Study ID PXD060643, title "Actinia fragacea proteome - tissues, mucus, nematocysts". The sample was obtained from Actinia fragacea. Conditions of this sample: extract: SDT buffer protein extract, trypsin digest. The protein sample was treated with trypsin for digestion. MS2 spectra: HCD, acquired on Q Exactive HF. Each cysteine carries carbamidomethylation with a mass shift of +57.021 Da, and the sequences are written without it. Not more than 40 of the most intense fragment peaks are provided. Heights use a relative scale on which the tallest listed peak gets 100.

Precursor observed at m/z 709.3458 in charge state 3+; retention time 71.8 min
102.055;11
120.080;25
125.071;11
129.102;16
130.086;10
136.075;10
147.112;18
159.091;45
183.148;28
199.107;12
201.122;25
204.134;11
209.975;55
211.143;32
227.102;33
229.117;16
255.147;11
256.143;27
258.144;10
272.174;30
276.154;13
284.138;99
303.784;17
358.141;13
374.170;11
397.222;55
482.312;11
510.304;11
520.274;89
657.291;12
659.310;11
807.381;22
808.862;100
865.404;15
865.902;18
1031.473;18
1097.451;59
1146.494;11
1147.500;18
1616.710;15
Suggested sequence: LPWIPEMIDSHATDPFEK
Assignment confidence: 0.99
Close rivals: -
Modified residues: none; Molecular formula: C98H144N22O29S; Calculated mass: 2125.0190 Da; Mass error: -1.6 ppm; Share of listed intensity explained: 77%; Peptide ends: one end was not made by the enzyme; Order taken from the database: L1-P2, P5-I8, S10-H11, A12-D14, P15-F16
Assigned peaks:
102.06: imm(E)
120.08: imm(F)
129.10: y1-18
130.09: y1-17
147.11: y1
159.09: imm(W)
183.15: a2
199.11: internal PE-28
201.12: internal ID-28
211.14: b2
227.10: internal PE
229.12: internal ID
256.14: internal PW-28
258.14: y2-18
276.15: y2
284.14: internal PW
358.14: internal PEM
374.17: internal EMI
397.22: b3
482.31: a4
510.30: b4
520.27: y4
807.38: y7
808.86: y14^2+
865.40: y15^2+
865.90: y15^2+ 13C
1031.47: y9
1146.49: y10
1616.71: y14